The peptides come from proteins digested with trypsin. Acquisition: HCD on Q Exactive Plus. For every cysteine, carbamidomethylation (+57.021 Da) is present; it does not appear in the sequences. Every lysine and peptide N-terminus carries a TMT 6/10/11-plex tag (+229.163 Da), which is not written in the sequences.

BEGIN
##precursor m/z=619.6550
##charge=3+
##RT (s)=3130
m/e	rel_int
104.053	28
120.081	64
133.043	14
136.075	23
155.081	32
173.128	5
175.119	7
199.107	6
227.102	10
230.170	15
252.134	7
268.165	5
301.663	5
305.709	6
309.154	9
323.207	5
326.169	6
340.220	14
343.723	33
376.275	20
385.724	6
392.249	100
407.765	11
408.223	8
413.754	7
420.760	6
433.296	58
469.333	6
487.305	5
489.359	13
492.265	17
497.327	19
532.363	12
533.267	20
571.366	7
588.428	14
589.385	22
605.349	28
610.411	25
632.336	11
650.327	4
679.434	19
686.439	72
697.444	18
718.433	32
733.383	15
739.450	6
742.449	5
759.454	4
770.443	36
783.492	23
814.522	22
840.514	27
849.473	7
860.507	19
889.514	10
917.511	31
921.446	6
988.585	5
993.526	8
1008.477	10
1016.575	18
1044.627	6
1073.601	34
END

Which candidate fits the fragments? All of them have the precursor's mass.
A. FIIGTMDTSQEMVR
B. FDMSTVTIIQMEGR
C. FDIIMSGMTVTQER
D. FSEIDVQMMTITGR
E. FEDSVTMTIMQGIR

The peptide is FDIIMSGMTVTQER (C). Count of matched b and y ions: 1 for A, 2 for B, 11 for C, 1 for D and 1 for E.

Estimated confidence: firm, 99%
Labelled peaks: 104.053 imm(M), 120.081 imm(F), 175.119 y_1, 230.170 tag ion, 492.265 b_2, 533.267 y_4, 605.349 b_3, 632.336 y_5, 718.433 b_4, 733.383 y_6, 849.473 b_5, 921.446 y_8, 993.526 b_7, 1008.477 y_9
Likely interfering peptide: VGTPLYIAPEVIK [z=3] - 376.275 y_1, 487.305 b_3, 489.359 y_2, 588.428 y_3, 697.444 b_5, 814.522 y_5, 860.507 b_6, 1044.627 b_8